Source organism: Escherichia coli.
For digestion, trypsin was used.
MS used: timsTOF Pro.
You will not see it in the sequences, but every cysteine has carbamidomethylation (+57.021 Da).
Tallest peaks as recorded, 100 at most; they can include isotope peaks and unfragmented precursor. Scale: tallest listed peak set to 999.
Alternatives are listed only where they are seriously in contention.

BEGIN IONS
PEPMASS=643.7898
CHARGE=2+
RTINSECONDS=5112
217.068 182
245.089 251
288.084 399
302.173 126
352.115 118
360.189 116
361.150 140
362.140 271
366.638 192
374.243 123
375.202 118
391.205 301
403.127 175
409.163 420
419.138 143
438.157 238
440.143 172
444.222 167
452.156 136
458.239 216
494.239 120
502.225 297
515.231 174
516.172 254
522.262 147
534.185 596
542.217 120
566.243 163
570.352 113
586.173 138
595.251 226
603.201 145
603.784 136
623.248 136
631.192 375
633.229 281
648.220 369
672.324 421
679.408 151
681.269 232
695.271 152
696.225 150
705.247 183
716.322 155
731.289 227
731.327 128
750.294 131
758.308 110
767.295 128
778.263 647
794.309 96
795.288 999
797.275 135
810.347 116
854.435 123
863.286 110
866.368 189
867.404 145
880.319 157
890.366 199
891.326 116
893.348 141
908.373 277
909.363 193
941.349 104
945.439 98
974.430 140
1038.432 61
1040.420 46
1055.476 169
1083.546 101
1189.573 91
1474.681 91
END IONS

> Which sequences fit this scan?
DGDVM[Oxidation]NFLFNV
Confidence: 0.99

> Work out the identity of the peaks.
288.084 b3, 534.185 b5, 648.220 b6, 795.288 b7, 908.373 b8, 516.172 b5-H2O, 631.192 b6-NH3, 731.289 b7-CH4SO, 778.263 b7-NH3, 890.366 b8-H2O, 1038.432 b9-NH3, 767.295 a7, 361.150 int(VM[Oxidation]N), 375.202 int(NFL)

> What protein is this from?
Ribosome-binding ATPase YchF (ychF, P0ABU3), residues 353 to 363.

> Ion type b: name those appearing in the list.
b3, b5, b6, b7 and b8.

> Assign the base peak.
m/z 795.288 represents b7, namely the first 7 residues (DGDVMNF), charge 1+.

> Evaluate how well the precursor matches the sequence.
Since the calculated m/z is 643.7897, the error works out to +0.1 ppm.